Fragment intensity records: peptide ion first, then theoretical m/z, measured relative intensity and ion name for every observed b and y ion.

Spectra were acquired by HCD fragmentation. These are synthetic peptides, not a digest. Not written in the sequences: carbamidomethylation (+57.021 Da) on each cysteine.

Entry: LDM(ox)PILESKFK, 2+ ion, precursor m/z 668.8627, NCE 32
(147.1128 | 21) "y1"
(229.1183 | 25) "b2"
(294.1812 | 18) "y2"
(376.1537 | 28) "b3"
(422.2762 | 4) "y3"
(473.2065 | 6) "b4"
(481.2895 | 16) "y8^2"
(509.3082 | 21) "y4"
(554.8072 | 31) "y9^2"
(586.2905 | 4) "b5"
(612.3207 | 9) "y10^2"
(638.3508 | 20) "y5"
(751.4349 | 33) "y6"
(864.5189 | 10) "y7"
(961.5717 | 100) "y8"
(1108.6071 | 4) "y9"
(1223.6340 | 2) "y10"

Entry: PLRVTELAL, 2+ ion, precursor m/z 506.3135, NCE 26
(132.1019 | 49) "y1"
(203.1390 | 56) "y2"
(211.1441 | 2) "b2"
(284.1843 | 1) "b5^2"
(316.2231 | 3) "y3"
(348.7056 | 24) "b6^2"
(367.2452 | 5) "b3"
(405.2476 | 80) "b7^2"
(440.7662 | 54) "b8^2"
(445.2657 | 1) "y4"
(466.3136 | 3) "b4"
(546.3134 | 1) "y5"
(567.3613 | 6) "b5"
(645.3818 | 1) "y6"
(696.4039 | 57) "b6"
(801.4828 | 4) "y7"
(809.4880 | 100) "b7"
(880.5251 | 74) "b8"
(914.5670 | 2) "y8"

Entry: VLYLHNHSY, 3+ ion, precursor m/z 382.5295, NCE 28
(182.0812 | 24) "y1"
(213.1598 | 17) "b2"
(269.1132 | 31) "y2"
(329.1406 | 41) "y5^2"
(385.6826 | 52) "y6^2"
(406.1721 | 18) "y3"
(467.2143 | 84) "y7^2"
(520.2150 | 27) "y4"
(523.7563 | 100) "y8^2"
(657.2739 | 66) "y5"
(770.3580 | 70) "y6"
(933.4213 | 19) "y7"

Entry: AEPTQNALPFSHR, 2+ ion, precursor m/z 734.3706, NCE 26
(175.1190 | 4) "y1"
(201.0870 | 3) "b2"
(312.1779 | 2) "y2"
(399.2099 | 2) "y3"
(527.2460 | 1) "b5"
(535.2805 | 3) "y9^2"
(546.2783 | 1) "y4"
(585.8044 | 2) "y10^2"
(634.3307 | 100) "y11^2"
(641.2889 | 1) "b6"
(643.3311 | 41) "y5"
(698.8521 | 1) "y12^2"
(712.3260 | 4) "b7"
(756.4152 | 11) "y6"
(825.4101 | 6) "b8"
(827.4523 | 7) "y7"
(941.4952 | 13) "y8"
(1069.5537 | 6) "y9"
(1170.6014 | 3) "y10"
(1267.6542 | 5) "y11"